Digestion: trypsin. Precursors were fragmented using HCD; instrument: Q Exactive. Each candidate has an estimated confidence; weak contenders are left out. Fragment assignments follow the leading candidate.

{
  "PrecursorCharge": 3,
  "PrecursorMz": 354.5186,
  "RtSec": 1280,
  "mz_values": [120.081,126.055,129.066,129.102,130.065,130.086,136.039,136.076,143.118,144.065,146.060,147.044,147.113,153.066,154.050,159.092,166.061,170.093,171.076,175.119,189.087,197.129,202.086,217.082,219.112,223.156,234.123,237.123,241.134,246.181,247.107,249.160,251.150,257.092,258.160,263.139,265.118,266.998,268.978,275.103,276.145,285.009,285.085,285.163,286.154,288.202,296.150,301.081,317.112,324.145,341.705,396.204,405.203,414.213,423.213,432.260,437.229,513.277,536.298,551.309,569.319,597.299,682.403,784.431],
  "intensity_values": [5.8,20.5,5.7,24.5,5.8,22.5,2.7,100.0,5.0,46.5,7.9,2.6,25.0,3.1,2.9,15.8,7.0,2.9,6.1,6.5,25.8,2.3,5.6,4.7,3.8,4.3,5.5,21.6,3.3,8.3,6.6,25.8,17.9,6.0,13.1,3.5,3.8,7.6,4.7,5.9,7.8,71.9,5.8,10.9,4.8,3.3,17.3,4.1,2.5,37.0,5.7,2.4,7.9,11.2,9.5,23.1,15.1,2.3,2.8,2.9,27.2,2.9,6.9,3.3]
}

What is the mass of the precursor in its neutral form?
1060.534 Da = 3 × (m/z − 1.00728).

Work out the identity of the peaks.
147.113 (y1), 246.181 (y2), 432.260 (y3), 569.319 (y4), 285.163 (y4++), 682.403 (y5), 341.705 (y5++), 217.082 (b2), 129.102 (y1-H2O), 130.086 (y1-NH3), 551.309 (y4-H2O), 189.087 (a2), 414.213 (internal YIH), 423.213 (internal HWV), 437.229 (internal IHW), 536.298 (internal IHWV), 136.076 (imm. Y), 159.092 (imm. W)

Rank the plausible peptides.
DTYIHWVK (prob. 99%)

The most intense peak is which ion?
m/z 136.076 is labelled imm. Y, which refers to the immonium ion of tyrosine.

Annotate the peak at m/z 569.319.
m/z 569.319 is y4: the last 4 residues (HWVK), charge 1+.

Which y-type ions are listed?
y1, y2, y3, y4 and y5.